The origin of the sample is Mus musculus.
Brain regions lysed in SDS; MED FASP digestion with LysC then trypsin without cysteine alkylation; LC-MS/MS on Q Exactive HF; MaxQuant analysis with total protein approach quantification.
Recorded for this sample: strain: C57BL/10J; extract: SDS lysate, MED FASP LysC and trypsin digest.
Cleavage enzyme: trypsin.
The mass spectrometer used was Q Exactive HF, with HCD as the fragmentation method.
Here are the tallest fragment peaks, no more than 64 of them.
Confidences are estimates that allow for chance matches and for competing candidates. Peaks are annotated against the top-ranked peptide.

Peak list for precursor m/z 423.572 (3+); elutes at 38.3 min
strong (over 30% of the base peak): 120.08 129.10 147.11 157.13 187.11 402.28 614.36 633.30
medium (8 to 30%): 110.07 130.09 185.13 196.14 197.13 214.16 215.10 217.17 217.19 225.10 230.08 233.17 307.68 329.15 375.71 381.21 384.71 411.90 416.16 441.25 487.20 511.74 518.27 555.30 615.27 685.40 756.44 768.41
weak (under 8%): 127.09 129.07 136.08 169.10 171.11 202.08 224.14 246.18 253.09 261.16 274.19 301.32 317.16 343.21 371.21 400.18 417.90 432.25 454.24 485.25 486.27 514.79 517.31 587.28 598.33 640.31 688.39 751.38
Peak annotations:
147.11  y1
402.28  y3
517.31  y4
614.36  y5
307.68  y5^2+
685.40  y6
343.21  y6^2+
756.44  y7
185.13  b2
129.10  y1-H2O
130.09  y1-NH3
157.13  a2
329.15  NDV internal
400.18  NDVA internal
Best match: ALNDVAAPDVRK
Confidence: firm
Next best: none
PTMs: none; Formula: C54H93N17O18; Calculated mass: 1267.6884 Da; Cleavages seen: 7 of 11; From protein: Opioid binding protein/cell adhesion molecule-like (Opcml, G5E8G3); Specificity: one end was not made by the enzyme